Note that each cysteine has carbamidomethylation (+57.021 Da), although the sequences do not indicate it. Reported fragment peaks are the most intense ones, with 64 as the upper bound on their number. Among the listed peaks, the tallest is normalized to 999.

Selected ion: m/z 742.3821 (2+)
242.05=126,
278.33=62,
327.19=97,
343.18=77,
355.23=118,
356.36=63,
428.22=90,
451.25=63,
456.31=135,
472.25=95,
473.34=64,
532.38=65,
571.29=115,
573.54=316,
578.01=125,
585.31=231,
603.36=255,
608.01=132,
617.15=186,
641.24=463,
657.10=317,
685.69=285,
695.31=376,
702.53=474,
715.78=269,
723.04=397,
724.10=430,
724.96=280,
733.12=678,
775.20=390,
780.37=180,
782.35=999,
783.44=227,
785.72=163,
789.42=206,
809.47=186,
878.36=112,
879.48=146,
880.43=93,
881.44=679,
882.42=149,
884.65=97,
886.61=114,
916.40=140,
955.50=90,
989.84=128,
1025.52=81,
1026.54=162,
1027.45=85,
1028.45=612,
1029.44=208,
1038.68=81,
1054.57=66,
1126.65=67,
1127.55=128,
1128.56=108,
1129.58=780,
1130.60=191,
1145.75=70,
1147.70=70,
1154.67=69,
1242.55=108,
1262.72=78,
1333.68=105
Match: GLAITFVSDENDAK(+4.03)
Probability: 99%
PTMs: a SILAC label on K14; Calculated mass: 1482.7504 Da; Explained intensity: 52%; Cleavages seen: 10 of 13; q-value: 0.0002; Stretches of unproven order: G1-A3, D9-E10
Fragment ions: 451.25 y4; 695.31 y6; 782.35 y7; 881.44 y8; 1028.45 y9; 1129.58 y10; 1242.55 y11; 242.05 b3; 355.23 b4; 456.31 b5; 603.36 b6; 702.53 b7; 789.42 b8; 1147.70 b11; 1262.72 b12; 1333.68 b13; 585.31 b6-H2O; 327.19 a4; 428.22 a5; 733.12 p-H2O++; 783.44 y7 isotope; 882.42 y8 isotope; 1029.44 y9 isotope; 1130.60 y10 isotope

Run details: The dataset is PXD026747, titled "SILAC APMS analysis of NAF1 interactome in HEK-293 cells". Species of origin: Homo sapiens. Recorded for this sample: strain: Flp-In T-REx 293; material: cells; time: 3 h induction. Proteolysis was carried out with trypsin. Note that the instrument was LTQ Orbitrap Elite. Expect fragment mass errors of up to 0.5 m/z.